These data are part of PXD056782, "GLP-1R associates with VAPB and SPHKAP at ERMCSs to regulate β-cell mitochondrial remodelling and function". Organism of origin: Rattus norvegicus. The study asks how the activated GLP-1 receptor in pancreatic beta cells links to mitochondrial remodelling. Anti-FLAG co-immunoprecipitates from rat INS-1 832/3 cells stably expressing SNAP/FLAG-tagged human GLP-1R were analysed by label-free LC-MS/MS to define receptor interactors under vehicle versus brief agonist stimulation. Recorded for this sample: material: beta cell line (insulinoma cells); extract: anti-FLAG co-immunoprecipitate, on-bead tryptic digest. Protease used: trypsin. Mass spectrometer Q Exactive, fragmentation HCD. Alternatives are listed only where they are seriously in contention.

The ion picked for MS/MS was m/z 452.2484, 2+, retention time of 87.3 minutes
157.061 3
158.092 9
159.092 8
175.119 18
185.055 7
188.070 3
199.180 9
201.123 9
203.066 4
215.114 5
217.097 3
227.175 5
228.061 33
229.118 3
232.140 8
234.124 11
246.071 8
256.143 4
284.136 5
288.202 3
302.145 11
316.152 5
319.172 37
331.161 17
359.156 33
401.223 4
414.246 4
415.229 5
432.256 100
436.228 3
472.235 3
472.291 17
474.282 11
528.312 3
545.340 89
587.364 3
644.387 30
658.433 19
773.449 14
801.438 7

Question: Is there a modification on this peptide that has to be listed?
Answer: Yes; carbamylation on the N-terminus.

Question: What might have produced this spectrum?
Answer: [Carbamyl]-SDLLLSGR
Est. probability: 0.90

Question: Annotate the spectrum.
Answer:
y1-17: 158.092
y1: 175.119
int(LL-28): 199.180
int(LS): 201.123
y2-17: 215.114
int(LL): 227.175
b2-18: 228.061
int(DL): 229.118
y2: 232.140
b2: 246.071
y3-17: 302.145
y3: 319.172
a3: 331.161
b3: 359.156
y4-18: 414.246
y4-17: 415.229
y4: 432.256
b4: 472.235
y5-17: 528.312
y5: 545.340
y7: 773.449

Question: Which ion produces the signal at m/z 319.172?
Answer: m/z 319.172 is labelled y3, which refers to the last 3 residues (SGR), charge 1+.

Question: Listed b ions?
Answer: b2, b3 and b4.

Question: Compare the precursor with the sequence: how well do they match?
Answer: Calc. m/z 452.2483, error +0.1 ppm.

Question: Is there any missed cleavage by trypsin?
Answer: The peptide contains none.